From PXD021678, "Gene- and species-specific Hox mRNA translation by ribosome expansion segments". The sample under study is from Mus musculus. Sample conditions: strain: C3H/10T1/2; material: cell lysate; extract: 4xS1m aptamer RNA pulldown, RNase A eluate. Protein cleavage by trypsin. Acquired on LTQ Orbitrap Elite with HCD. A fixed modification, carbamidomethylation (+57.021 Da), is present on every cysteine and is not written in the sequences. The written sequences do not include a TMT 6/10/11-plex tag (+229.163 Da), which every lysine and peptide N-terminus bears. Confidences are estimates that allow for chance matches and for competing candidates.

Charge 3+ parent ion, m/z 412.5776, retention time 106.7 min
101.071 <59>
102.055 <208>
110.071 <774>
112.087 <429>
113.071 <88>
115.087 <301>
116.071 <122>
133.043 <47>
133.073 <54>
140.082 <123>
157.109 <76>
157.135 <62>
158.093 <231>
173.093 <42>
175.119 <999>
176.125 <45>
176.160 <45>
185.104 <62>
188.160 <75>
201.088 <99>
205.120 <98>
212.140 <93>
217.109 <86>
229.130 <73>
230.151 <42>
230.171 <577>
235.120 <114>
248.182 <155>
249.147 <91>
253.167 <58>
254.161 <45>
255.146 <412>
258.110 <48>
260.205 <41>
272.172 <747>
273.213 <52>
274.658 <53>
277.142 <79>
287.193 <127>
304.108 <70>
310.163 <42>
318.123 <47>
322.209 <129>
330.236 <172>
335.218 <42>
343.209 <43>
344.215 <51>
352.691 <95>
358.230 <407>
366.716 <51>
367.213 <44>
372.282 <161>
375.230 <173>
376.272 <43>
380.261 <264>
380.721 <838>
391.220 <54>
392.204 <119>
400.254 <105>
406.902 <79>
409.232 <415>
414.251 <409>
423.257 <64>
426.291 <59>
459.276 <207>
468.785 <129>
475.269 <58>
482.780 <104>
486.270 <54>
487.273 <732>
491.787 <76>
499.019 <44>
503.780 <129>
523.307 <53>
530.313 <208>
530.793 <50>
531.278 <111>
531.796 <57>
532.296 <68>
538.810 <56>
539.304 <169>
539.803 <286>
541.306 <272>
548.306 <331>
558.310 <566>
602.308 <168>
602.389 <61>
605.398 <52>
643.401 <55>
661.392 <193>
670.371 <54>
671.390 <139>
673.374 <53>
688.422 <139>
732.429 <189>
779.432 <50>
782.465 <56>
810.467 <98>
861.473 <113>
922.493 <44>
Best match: GAEALRHPR 0.99
Modified residues: only the fixed ones; Molecular formula: C50[13C]4H91N18[15N]O14; Theoretical neutral mass: 1234.7097 Da; Mass error: +1.0 ppm; Share of listed intensity explained: 62%; Bond coverage: 8 of 8; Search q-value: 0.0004
Marked peaks:
| m/z | ion |
|---|---|
| 102.055 | Imm-E |
| 110.071 | Imm-H |
| 112.087 | Imm-R-NH3 |
| 157.109 | y1-H2O |
| 158.093 | y1-NH3 |
| 173.093 | AE-CO internal |
| 175.119 | y1 |
| 176.125 | y1 13C |
| 201.088 | AE internal |
| 205.120 | y3^2 |
| 230.171 | cleaved tag |
| 235.120 | HP internal |
| 254.161 | y2-H2O |
| 255.146 | y2-NH3 |
| 272.172 | y2 |
| 274.658 | y4-NH3^2 |
| 287.193 | b1 |
| 330.236 | a2 |
| 358.230 | b2 |
| 366.716 | y6-NH3^2 |
| 375.230 | y6^2 |
| 391.220 | y3-H2O |
| 392.204 | y3-NH3 |
| 406.902 | precursor-NH3^3 |
| 409.232 | y3 |
| 414.251 | b6^2 |
| 459.276 | a3 |
| 475.269 | y8^2 |
| 482.780 | b7^2 |
| 487.273 | b3 |
| 530.313 | a4 |
| 548.306 | y4-NH3 |
| 558.310 | b4 |
| 643.401 | a5 |
| 661.392 | y5-NH3 |
| 671.390 | b5 |
| 732.429 | y6-NH3 |
| 810.467 | b6-NH3 |
| 861.473 | y7-NH3 |